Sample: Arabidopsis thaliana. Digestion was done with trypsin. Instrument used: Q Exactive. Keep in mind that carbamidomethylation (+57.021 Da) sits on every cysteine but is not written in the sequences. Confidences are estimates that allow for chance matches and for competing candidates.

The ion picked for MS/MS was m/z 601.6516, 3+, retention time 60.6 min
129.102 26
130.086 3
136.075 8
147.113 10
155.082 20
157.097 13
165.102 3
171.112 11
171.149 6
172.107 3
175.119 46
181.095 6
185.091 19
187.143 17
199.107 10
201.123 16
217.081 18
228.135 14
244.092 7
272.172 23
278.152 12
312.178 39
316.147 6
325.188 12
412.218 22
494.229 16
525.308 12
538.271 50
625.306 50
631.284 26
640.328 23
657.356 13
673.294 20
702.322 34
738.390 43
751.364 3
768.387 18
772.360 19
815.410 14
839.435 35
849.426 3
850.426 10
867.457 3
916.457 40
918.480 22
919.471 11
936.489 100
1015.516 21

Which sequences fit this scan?
1. SPLNLDQVPTLSPEHR: high

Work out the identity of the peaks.
| m/z | ion |
|---|---|
| 157.097 | a(2) |
| 171.112 | PT-CO internal |
| 175.119 | y(1) |
| 181.095 | PT-H2O internal |
| 185.091 | b(2) |
| 199.107 | PT internal |
| 201.123 | LS internal |
| 228.135 | LN internal |
| 244.092 | DQ internal |
| 312.178 | y(2) |
| 325.188 | PLN internal |
| 412.218 | b(4) |
| 525.308 | b(5) |
| 538.271 | y(4) |
| 625.306 | y(5) |
| 640.328 | b(6) |
| 738.390 | y(6) |
| 751.364 | b(7)-NH3 |
| 768.387 | b(7) |
| 839.435 | y(7) |
| 850.426 | b(8)-NH3 |
| 867.457 | b(8) |
| 918.480 | y(8)-H2O |
| 919.471 | y(8)-NH3 |
| 936.489 | y(8) |
Further peaks fit a co-eluting peptide: QAFQSEVVTLAHSEMK (3+, m/z 602.30): y(1) 147.113, y(2) 278.152, y(4) 494.229, y(5) 631.284, y(6) 702.322, y(7) 815.410, y(8) 916.457